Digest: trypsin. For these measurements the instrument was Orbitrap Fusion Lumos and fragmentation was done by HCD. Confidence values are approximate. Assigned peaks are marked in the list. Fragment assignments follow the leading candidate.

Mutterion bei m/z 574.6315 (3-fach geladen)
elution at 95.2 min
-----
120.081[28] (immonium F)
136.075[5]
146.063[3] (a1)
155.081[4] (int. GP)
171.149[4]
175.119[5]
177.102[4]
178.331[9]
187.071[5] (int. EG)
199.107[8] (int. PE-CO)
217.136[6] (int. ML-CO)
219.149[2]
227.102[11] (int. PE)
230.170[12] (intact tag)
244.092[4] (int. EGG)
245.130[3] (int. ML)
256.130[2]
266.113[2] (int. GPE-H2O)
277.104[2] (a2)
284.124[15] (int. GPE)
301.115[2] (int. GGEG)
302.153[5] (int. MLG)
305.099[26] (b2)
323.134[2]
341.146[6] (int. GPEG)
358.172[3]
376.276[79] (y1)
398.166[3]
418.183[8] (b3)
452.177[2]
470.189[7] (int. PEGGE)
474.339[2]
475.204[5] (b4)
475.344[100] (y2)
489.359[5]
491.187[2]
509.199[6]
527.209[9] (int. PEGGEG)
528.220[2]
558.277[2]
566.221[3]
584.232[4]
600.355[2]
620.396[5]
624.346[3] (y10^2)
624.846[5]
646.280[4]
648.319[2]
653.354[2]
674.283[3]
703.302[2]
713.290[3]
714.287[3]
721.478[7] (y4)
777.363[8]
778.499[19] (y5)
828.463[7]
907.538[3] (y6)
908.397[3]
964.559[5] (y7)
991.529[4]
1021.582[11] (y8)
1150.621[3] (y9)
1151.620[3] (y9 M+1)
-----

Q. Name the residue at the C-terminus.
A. K, lysine.

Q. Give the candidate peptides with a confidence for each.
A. [+42.0106]-MMLGPEGGEGFVVK[+229.1629] (0.99)

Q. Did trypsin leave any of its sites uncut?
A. Missed sites: 0.

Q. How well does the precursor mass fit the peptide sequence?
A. By calculation the m/z is 574.6316, which means an error of -0.3 ppm.

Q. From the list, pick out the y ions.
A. y1, y2, y4, y5, y6, y7, y8, y9 and y10.

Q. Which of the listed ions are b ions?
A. b2, b3 and b4.